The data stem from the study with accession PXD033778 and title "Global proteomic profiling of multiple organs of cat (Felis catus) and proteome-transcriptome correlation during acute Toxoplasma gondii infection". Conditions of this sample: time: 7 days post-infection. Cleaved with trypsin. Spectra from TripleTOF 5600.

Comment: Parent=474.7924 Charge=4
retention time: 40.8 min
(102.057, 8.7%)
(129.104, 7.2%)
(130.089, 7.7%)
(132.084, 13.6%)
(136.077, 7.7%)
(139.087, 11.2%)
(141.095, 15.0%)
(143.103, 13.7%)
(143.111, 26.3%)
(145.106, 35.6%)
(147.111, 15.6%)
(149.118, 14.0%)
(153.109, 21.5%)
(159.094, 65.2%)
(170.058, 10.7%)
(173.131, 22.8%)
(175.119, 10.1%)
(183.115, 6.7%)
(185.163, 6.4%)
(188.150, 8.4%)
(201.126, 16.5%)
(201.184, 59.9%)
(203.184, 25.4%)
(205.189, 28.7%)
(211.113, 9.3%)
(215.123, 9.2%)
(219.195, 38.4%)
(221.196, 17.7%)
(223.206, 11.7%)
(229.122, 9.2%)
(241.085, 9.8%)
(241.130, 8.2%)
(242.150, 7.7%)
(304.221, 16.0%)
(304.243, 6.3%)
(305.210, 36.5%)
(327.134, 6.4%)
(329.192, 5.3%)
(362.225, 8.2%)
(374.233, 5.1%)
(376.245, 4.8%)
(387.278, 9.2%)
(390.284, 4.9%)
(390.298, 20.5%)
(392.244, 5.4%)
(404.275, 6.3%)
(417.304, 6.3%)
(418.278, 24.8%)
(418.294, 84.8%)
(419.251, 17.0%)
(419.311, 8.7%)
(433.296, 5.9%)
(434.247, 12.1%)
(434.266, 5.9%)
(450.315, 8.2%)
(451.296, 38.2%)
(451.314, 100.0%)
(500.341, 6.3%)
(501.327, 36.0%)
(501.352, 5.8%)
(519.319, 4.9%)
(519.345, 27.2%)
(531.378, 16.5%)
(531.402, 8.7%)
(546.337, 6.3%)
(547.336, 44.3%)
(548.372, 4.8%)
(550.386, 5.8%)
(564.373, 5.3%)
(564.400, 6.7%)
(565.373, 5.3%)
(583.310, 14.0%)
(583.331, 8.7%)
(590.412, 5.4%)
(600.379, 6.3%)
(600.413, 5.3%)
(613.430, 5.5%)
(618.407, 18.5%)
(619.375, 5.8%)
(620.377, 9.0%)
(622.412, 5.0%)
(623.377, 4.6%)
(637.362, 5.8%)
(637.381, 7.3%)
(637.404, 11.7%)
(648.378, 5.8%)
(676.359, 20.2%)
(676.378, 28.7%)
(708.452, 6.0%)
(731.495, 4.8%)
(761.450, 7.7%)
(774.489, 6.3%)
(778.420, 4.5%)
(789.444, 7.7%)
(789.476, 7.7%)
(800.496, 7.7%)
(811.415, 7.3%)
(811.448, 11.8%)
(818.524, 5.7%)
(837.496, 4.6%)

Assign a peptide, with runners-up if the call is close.
[+304.2054]-LTVLSLQESGLK[+304.2054] - 99%

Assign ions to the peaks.
305.210: tag ion, 390.298: a1, 418.294: b1, 419.251: y5^2, 451.314: y1, 501.327: b2-18, 519.345: b2, 564.400: y2, 583.331: y8^2, 590.412: a3, 618.407: b3, 708.452: y4, 731.495: b4, 818.524: b5, 837.496: y5